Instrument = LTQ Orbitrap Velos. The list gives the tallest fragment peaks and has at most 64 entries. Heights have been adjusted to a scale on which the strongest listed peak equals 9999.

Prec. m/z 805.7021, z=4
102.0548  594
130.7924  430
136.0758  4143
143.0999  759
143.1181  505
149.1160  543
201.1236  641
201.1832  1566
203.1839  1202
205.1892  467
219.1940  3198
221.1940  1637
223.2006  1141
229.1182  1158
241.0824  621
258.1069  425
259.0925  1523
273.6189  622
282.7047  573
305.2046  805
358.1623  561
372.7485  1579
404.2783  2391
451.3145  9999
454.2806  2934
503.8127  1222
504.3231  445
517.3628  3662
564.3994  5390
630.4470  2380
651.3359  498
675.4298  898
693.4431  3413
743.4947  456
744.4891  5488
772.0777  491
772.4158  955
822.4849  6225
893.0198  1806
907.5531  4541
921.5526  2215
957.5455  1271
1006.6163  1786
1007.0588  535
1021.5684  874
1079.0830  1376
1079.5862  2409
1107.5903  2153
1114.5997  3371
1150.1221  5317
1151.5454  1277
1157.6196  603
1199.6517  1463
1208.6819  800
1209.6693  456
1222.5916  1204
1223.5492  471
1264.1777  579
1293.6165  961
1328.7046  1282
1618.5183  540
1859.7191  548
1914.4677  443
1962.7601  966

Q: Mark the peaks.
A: 451.3145 (y1) | 564.3994 (y2) | 282.7047 (y2++) | 693.4431 (y3) | 822.4849 (y4) | 921.5526 (y5) | 1107.5903 (y16++) | 404.2783 (b1) | 517.3628 (b2) | 630.4470 (b3) | 744.4891 (b4) | 907.5531 (b5) | 1006.6163 (b6) | 1208.6819 (b8) | 893.0198 (b11++) | 957.5455 (b12++) | 1021.5684 (b14++) | 1079.0830 (b15++) | 1114.5997 (b16++) | 1150.1221 (b17++) | 1199.6517 (b18++) | 1264.1777 (b19++) | 1328.7046 (b20++) | 675.4298 (y3-H2O) | 201.1236 (int VE-CO) | 229.1182 (int VE) | 241.0824 (int EE-H2O) | 258.1069 (int EGA) | 259.0925 (int EE) | 358.1623 (int VEE) | 102.0548 (Imm-E) | 136.0758 (Imm-Y) | 1079.5862 (b15++ isotope) | 1209.6693 (b8 isotope)

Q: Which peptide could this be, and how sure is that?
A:
1. (itraq8)-VIINYVSDGSK(itraq8)EGADAAVEEIK(itraq8): 99%

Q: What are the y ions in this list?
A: y1, y2, y3, y4, y5 and y16.

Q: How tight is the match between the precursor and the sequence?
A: Referenced to the computed m/z of 805.7023, the error is -0.3 ppm.

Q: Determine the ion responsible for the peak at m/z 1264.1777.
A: At m/z 1264.1777: b19++, corresponding to the first 19 residues (VIINYVSDGSKEGADAAVE), charge 2+.